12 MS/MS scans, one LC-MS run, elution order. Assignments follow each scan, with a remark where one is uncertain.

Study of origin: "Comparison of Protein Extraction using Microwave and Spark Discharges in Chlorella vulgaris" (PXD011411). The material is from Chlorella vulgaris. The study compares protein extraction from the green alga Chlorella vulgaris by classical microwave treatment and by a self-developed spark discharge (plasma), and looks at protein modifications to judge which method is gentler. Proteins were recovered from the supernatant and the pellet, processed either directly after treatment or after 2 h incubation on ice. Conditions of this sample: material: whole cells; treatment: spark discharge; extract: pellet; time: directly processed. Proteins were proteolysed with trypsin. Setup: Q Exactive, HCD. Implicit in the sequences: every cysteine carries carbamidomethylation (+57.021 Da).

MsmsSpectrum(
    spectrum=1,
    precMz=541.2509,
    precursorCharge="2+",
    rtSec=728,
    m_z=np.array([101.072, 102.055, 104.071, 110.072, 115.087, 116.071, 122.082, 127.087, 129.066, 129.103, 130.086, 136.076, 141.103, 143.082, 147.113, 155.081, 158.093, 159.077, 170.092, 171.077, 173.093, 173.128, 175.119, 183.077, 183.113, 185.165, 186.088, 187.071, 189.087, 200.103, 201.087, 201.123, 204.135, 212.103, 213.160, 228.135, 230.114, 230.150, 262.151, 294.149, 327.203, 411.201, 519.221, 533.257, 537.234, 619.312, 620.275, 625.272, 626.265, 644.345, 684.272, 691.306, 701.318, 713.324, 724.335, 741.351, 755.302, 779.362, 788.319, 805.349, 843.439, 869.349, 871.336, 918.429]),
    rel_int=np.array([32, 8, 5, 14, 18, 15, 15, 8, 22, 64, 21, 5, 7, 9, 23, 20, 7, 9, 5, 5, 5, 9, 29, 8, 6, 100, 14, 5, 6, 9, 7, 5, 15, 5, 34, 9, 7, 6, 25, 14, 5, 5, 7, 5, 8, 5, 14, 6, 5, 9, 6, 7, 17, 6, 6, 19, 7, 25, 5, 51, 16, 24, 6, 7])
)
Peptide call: VLNAM[Oxidation]QDM[Oxidation]K
Certainty: moderate
Peak annotations:
immonium Q	101.072
y1-H2O+	129.103
y1-NH3+	130.086
y1+	147.113
a2+	185.165
b2+	213.160
y2-CH4SO+	230.150
y2+	294.149
b3+	327.203
y4-H2O+	519.221
y4+	537.234
y5-CH4SO+	620.275
y5+	684.272
y6-CH4SO+	691.306
y6+	755.302
y7-CH4SO+	805.349
y7+	869.349

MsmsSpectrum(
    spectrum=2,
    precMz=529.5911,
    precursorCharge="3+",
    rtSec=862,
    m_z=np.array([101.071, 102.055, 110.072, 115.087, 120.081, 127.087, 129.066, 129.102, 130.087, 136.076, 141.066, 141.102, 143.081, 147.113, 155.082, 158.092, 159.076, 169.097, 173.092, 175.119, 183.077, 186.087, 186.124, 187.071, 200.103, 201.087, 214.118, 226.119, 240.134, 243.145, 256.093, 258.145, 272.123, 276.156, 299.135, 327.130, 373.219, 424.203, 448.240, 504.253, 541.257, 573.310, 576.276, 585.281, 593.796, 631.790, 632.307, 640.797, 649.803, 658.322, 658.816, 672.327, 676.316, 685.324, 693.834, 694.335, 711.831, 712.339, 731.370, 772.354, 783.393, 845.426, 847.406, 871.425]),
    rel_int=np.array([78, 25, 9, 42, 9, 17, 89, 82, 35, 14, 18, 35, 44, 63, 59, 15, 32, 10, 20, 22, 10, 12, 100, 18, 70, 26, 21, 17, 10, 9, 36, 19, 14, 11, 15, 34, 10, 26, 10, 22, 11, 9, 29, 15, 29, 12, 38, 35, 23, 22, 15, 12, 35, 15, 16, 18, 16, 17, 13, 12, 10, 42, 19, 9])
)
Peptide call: AEAEAAARTGGGQANGR
Certainty: weak
Peak annotations:
immonium Q	101.071
immonium E	102.055
y1-NH3+	158.092
a2+	173.092
y1+	175.119
b2-H2O+	183.077
b2+	201.087
b3+	272.123
y6-NH3+	585.281
y13++	593.796
y14-NH3++	649.803
y14++	658.322
y15-NH3++	685.324
y15++	693.834
y15++ M+1	694.335
b9+	871.425

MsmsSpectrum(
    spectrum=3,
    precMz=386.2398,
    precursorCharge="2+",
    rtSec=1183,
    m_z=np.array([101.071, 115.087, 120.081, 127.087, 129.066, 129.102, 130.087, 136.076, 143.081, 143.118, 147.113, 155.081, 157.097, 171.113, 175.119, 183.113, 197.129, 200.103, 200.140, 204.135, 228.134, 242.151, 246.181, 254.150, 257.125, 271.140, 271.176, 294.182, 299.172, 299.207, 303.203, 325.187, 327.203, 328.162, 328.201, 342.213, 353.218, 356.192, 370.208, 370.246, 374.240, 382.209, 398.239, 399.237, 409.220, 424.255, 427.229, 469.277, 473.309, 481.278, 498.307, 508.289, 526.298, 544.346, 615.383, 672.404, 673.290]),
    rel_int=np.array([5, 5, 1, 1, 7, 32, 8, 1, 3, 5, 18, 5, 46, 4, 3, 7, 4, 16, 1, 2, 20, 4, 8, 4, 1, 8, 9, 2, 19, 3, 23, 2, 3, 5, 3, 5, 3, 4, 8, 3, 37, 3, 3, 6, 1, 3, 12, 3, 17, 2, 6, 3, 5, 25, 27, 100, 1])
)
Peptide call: VGAAVAGVK
Certainty: very strong
Modifications: none; Elemental formula: C34H62N10O10; Intensity explained: 82%
Peak annotations:
internal-GA-CO	101.071
internal-AA-CO	115.087
internal-GA	129.066
a2+	129.102
y1-NH3+	130.087
internal-AA	143.081
internal-AV-CO	143.118
y1+	147.113
b2+	157.097
internal-AV	171.113
internal-GAA	200.103
a3+	200.140
b3+	228.134
internal-AAV	242.151
y2+	246.181
a4+	271.176
b4+	299.172
y3+	303.203
internal-VAGV	327.203
a5+	370.246
y4+	374.240
b5+	398.239
b6+	469.277
y5+	473.309
a7+	498.307
b7-H2O+	508.289
b7+	526.298
y6+	544.346
y7+	615.383
y8+	672.404

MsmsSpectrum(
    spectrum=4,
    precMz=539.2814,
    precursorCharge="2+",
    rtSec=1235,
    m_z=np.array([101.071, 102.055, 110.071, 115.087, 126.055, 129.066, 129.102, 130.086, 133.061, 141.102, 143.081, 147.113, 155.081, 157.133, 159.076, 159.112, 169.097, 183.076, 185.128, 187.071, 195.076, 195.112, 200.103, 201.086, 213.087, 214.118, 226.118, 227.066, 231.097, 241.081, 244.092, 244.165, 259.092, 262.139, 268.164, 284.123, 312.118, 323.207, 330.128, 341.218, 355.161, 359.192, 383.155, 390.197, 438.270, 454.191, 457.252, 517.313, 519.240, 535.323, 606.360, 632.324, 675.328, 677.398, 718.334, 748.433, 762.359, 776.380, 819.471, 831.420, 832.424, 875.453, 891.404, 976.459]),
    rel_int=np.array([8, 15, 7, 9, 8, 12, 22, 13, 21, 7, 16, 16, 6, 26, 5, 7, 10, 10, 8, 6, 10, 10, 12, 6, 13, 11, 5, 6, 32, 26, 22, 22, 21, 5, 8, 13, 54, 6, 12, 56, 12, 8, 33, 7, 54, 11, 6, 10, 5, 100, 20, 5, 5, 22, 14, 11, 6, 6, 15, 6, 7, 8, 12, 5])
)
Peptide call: EEELVHPPK
Certainty: moderate
Peak annotations:
a1+	102.055
immonium H	110.071
y1-H2O+	129.102
y1-NH3+	130.086
y1+	147.113
a2+	231.097
b2-H2O+	241.081
y2+	244.165
b2+	259.092
y3-H2O+	323.207
y3+	341.218
y7+	819.471

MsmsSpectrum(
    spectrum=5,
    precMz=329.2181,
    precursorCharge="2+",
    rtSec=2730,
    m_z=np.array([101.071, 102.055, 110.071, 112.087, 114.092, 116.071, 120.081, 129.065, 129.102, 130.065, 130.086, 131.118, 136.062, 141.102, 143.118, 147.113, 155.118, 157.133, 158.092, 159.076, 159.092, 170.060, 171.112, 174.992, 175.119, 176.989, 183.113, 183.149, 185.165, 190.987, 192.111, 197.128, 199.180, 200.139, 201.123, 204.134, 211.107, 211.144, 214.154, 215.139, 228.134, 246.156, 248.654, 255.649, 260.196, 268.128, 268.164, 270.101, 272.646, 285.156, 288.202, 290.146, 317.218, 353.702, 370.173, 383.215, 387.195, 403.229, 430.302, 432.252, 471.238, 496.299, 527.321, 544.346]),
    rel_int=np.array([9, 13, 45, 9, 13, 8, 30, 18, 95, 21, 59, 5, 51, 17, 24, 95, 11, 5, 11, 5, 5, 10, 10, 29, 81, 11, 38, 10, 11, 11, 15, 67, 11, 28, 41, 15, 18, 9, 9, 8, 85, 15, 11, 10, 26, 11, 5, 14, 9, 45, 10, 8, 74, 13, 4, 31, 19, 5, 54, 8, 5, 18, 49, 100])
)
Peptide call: no confident match

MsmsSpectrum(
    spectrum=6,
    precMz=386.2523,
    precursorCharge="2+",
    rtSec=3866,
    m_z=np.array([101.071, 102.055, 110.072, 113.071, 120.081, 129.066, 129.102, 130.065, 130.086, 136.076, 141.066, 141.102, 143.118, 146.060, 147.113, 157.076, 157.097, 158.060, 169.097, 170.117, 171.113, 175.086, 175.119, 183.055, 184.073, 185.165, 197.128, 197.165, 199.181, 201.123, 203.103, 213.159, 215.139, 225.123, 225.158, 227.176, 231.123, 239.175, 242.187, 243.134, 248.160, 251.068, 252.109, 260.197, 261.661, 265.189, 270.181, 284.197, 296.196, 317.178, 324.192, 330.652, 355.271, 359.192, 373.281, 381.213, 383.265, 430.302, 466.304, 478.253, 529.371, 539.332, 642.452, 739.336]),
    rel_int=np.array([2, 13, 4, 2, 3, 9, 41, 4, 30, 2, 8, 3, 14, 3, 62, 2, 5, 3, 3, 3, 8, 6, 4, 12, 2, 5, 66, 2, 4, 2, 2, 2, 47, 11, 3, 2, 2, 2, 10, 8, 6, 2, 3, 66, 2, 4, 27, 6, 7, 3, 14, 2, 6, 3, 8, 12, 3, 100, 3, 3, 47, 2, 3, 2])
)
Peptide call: ELVGIIK
Certainty: very strong
Modifications: none; Elemental formula: C36H66N8O10; Intensity explained: 75%
Peak annotations:
a1+	102.055
y1-H2O+	129.102
y1-NH3+	130.086
internal-GI-CO	143.118
y1+	147.113
internal-VG	157.097
internal-GI	171.113
internal-LV-CO	185.165
internal-II-CO	199.181
internal-LV	213.159
a2+	215.139
b2-H2O+	225.123
internal-II	227.176
y2-H2O+	242.187
b2+	243.134
y2+	260.197
y5++	265.189
internal-LVG	270.181
internal-GII	284.197
b3-H2O+	324.192
y3-H2O+	355.271
y3+	373.281
b4-H2O+	381.213
internal-LVGI	383.265
y4+	430.302
y5+	529.371
y6+	642.452

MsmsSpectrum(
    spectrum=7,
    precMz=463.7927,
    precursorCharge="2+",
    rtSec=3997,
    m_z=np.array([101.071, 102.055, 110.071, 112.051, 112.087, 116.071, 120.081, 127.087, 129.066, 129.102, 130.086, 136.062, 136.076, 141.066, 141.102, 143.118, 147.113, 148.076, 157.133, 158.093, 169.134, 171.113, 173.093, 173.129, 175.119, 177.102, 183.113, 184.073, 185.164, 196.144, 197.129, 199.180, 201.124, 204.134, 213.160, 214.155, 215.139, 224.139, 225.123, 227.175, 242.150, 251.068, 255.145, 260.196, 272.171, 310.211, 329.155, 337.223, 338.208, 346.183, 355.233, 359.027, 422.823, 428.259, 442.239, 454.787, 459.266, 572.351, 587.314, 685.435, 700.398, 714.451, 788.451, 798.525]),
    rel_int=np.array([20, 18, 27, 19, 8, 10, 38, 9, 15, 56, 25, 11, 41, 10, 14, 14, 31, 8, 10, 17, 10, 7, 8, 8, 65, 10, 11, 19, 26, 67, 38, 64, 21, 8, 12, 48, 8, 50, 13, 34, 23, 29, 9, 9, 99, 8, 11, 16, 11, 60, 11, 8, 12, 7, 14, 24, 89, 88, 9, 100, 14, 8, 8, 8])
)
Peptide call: QLIILGNR
Certainty: very strong
Modifications: none; Elemental formula: C41H75N13O11; Intensity explained: 50%
Peak annotations:
a1+	101.071
immonium R-NH3	112.087
internal-LG-CO	143.118
y1-NH3+	158.093
internal-LG	171.113
y1+	175.119
internal-LI-CO	199.180
a2+	214.155
b2-H2O+	224.139
b2-NH3+	225.123
internal-LI	227.175
b2+	242.150
y3-NH3+	329.155
b3-H2O+	337.223
b3-NH3+	338.208
y3+	346.183
b3+	355.233
y4-NH3+	442.239
prec-H2O++	454.787
y4+	459.266
y5+	572.351
y6+	685.435
y7+	798.525

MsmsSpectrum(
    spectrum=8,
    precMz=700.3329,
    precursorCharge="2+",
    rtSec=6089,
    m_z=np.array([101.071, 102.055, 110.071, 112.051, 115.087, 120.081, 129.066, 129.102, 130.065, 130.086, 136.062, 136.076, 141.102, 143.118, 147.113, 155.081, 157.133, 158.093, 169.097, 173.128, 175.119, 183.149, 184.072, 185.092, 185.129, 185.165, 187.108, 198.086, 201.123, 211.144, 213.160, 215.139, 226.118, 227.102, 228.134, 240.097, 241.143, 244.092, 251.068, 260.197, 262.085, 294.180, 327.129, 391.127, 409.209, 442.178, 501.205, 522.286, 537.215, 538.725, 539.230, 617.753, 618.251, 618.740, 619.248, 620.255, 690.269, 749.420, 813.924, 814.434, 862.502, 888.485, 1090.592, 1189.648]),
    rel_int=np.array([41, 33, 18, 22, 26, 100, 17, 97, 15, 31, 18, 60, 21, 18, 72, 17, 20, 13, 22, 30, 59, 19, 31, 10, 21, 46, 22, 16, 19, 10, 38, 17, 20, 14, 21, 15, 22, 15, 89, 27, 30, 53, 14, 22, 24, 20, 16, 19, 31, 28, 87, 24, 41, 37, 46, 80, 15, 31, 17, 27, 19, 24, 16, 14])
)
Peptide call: M[Oxidation]NEM[Oxidation]LGGILDFK
Certainty: strong
Modifications: oxidation on M1 and oxidation on M4; Elemental formula: C60H98N14O20S2; Intensity explained: 30%
Peak annotations:
immonium E	102.055
immonium F	120.081
y1-H2O+	129.102
y1-NH3+	130.086
y1+	147.113
b2-CH4SO+	198.086
internal-LGG	228.134
b2+	262.085
y2+	294.180
b3-CH4SO+	327.129
b3+	391.127
y3+	409.209
y4+	522.286
y7+	749.420
y8+	862.502

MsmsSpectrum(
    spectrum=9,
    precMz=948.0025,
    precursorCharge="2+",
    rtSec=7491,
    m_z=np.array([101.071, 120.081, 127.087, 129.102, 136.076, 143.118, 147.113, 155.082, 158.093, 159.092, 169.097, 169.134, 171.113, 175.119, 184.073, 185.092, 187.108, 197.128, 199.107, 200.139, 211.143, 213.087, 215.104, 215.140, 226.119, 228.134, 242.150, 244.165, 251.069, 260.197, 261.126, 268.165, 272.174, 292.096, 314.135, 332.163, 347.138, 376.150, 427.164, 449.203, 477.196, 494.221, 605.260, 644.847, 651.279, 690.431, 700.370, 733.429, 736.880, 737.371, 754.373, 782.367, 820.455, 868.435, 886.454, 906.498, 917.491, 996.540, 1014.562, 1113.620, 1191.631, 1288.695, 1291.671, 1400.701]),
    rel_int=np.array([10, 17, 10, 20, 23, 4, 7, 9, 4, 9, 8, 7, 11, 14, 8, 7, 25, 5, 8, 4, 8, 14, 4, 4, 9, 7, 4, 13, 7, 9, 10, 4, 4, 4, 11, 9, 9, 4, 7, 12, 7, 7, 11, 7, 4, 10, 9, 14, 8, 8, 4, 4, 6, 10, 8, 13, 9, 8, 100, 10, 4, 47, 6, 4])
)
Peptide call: SM[Oxidation]GYTLLVPPSPAGLTFK
Certainty: moderate
Peak annotations:
immonium F	120.081
y1-H2O+	129.102
immonium Y	136.076
y1+	147.113
internal-PAG	226.119
internal-AGL	242.150
b3+	292.096
b6-H2O+	651.279
y7+	733.429
b7+	782.367
y8+	820.455
y10-H2O+	996.540
y10+	1014.562
y11+	1113.620

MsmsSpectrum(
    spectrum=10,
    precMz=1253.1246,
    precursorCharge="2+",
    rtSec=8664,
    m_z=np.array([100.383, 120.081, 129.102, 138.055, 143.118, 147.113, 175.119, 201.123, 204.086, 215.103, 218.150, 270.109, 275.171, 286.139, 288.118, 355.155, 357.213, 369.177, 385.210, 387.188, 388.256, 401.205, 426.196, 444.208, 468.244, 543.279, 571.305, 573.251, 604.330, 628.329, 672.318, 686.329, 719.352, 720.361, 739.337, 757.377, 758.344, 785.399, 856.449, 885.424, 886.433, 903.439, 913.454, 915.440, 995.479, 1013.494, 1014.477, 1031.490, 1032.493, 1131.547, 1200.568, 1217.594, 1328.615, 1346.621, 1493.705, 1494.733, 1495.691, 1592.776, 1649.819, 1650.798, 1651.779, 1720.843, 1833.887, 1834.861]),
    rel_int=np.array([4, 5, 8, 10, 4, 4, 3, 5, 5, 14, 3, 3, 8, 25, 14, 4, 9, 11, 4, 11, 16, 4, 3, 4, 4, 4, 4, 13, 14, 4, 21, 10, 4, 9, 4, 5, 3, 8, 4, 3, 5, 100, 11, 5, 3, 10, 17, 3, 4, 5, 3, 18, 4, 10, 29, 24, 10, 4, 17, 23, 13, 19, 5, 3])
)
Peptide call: VDAVTGEIAGVFESVQPSDTDLGAK
Certainty: very strong
Modifications: none; Elemental formula: C108H173N27O41; Intensity explained: 71%
Peak annotations:
immonium F	120.081
y1-H2O+	129.102
y1+	147.113
y2-NH3+	201.123
b2+	215.103
y2+	218.150
internal-TGE-H2O	270.109
y3+	275.171
b3+	286.139
internal-TGE	288.118
a4+	357.213
b4+	385.210
internal-DAVT	387.188
y4+	388.256
internal-TGEI	401.205
internal-ESVQ	444.208
b5-H2O+	468.244
b6+	543.279
y6+	604.330
b7+	672.318
y7+	719.352
b8+	785.399
b9+	856.449
y9-H2O+	885.424
y9-NH3+	886.433
y9+	903.439
b10+	913.454
y10-H2O+	1013.494
y10-NH3+	1014.477
y10+	1031.490
y10+ M+1	1032.493
y12-NH3+	1200.568
y12+	1217.594
y13-H2O+	1328.615
y13+	1346.621
y14+	1493.705
y15+	1592.776
y16+	1649.819
y17+	1720.843
y18+	1833.887

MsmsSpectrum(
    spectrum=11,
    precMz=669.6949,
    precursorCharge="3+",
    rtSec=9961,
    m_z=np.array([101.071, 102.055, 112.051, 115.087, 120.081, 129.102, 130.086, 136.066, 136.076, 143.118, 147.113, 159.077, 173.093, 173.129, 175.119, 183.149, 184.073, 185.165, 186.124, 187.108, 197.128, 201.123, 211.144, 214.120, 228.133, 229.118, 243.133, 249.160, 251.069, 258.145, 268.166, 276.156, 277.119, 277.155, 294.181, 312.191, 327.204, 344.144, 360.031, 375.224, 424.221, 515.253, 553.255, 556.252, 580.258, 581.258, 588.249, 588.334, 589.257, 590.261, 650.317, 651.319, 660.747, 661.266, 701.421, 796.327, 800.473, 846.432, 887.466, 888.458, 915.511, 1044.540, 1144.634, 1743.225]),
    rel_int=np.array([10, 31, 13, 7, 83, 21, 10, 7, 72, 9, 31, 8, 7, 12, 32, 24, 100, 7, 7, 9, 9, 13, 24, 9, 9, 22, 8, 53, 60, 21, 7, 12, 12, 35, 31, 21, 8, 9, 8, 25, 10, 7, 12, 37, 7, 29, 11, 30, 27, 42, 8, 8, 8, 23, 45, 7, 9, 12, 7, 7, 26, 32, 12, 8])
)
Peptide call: LYFEPLTVEDVLNVVEK
Certainty: very strong
Modifications: none; Elemental formula: C94H147N19O29; Intensity explained: 49%
Peak annotations:
immonium E	102.055
immonium F	120.081
y1-H2O+	129.102
y1-NH3+	130.086
immonium Y	136.076
y1+	147.113
a2+	249.160
y2-H2O+	258.145
y2+	276.156
b2+	277.155
internal-PLT-H2O	294.181
internal-PLT	312.191
internal-VLN	327.204
internal-VED	344.144
y3+	375.224
b3+	424.221
b4+	553.255
y5+	588.334
b5+	650.317
y6+	701.421
y7+	800.473
b7-H2O+	846.432
y8+	915.511
y9+	1044.540

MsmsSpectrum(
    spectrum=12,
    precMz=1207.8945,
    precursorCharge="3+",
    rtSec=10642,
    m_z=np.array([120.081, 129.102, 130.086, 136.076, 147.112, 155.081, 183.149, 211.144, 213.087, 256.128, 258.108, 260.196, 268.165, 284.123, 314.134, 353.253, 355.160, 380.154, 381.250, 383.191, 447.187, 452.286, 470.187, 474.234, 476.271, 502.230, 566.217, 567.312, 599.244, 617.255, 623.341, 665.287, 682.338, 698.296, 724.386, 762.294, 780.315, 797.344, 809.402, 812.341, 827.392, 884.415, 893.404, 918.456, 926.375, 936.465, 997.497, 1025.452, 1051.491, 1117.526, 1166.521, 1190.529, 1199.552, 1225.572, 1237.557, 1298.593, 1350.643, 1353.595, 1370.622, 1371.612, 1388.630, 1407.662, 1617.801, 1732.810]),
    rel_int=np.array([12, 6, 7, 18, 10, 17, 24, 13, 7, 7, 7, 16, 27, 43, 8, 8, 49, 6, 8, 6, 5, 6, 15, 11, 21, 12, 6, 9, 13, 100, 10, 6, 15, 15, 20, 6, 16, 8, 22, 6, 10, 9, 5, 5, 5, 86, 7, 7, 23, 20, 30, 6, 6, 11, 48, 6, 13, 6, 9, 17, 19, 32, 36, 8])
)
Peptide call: VNGGPAGEDLDSLYPGEAFDPLGLADDPDTFSELK
Certainty: very strong
Modifications: none; Elemental formula: C160H237N37O59; Intensity explained: 86%
Peak annotations:
immonium F	120.081
y1-H2O+	129.102
y1-NH3+	130.086
immonium Y	136.076
y1+	147.112
internal-GP	155.081
internal-PL-CO	183.149
internal-PL	211.144
internal-DP	213.087
internal-AGE	258.108
y2+	260.196
internal-PLG	268.165
internal-PGE	284.123
internal-PDT	314.134
internal-PAGE	355.160
internal-PLGL	381.250
internal-DPLG	383.191
internal-YPGE	447.187
internal-PLGLA	452.286
internal-PAGED	470.187
y4+	476.271
internal-PGEAF	502.230
internal-PLGLAD	567.312
internal-PGEAFD	617.255
y5+	623.341
b8-NH3+	665.287
y6+	724.386
b9-NH3+	780.315
b9+	797.344
y15++	809.402
b10-NH3+	893.404
y8-H2O+	918.456
y8+	936.465
b11+	1025.452
y9+	1051.491
y21++	1117.526
y10+	1166.521
b13+	1225.572
y11+	1237.557
y12+	1350.643
b14-H2O+	1370.622
b14-NH3+	1371.612
b14+	1388.630
y13+	1407.662
y15+	1617.801
y16+	1732.810